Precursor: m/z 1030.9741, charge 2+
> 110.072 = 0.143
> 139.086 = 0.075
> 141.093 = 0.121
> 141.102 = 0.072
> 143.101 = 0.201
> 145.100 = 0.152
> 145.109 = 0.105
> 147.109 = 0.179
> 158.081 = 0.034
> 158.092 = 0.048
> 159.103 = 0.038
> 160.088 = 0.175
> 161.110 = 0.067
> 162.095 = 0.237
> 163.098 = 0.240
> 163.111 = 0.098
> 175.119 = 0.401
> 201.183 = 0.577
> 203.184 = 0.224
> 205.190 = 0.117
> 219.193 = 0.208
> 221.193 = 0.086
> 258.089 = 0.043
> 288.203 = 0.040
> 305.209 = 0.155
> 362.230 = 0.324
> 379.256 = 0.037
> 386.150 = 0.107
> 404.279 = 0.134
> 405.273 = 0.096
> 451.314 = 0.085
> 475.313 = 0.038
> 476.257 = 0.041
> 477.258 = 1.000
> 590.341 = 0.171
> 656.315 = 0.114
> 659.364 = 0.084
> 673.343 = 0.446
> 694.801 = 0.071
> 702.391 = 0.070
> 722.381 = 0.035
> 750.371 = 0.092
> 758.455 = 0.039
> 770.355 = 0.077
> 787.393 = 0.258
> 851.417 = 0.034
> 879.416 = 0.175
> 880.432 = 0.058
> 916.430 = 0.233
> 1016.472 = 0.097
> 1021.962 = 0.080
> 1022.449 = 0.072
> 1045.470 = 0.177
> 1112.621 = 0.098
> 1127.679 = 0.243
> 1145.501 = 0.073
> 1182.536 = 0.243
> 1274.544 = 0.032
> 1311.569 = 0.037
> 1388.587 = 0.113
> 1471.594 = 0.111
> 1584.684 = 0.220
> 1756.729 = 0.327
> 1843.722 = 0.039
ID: [iTRAQ8plex]-GDLC[Carbamidomethyl]EHEENPC[Carbamidomethyl]QLR (99%)
PTMs: an iTRAQ 8-plex tag on the N-terminus, carbamidomethylation on C4 and carbamidomethylation on C11
Elemental formula: C76[13C]7H133N26[15N]O30S2
Matched intensity: 58%
Protein match: Basement membrane-specific heparan sulfate proteoglycan core protein (HSPG2, P98160)
Position in protein: 4137-4150
Precursor neutral mass: 2059.934 Da
Peaks accounted for: 110.072 is immonium H | 158.092 is y1-NH3+ | 175.119 is y1+ | 258.089 is internal PC[Carbamidomethyl] | 288.203 is y2+ | 305.209 is intact tag | 362.230 is b1+ | 386.150 is internal PC[Carbamidomethyl]Q | 477.258 is b2+ | 590.341 is b3+ | 656.315 is y5-NH3+ | 673.343 is y5+ | 694.801 is b9++ | 722.381 is a4+ | 750.371 is b4+ | 770.355 is y6-NH3+ | 787.393 is y6+ | 851.417 is a5+ | 879.416 is b5+ | 916.430 is y7+ | 1016.472 is b6+ | 1021.962 is precursor-H2O++ | 1022.449 is precursor-NH3++ | 1045.470 is y8+ | 1145.501 is b7+ | 1182.536 is y9+ | 1274.544 is b8+ | 1311.569 is y10+ | 1388.587 is b9+ | 1471.594 is y11+ | 1584.684 is y12+ | 1756.729 is b12-NH3+

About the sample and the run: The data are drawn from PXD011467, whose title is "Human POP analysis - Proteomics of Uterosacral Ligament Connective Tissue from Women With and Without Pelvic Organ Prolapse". The biological source of the sample is Homo sapiens. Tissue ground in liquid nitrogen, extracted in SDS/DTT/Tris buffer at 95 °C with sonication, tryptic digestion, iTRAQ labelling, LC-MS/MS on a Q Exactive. Recorded for this sample: material: uterosacral ligament connective tissue. Cleaved with trypsin. What were the spectra measured on? Q Exactive.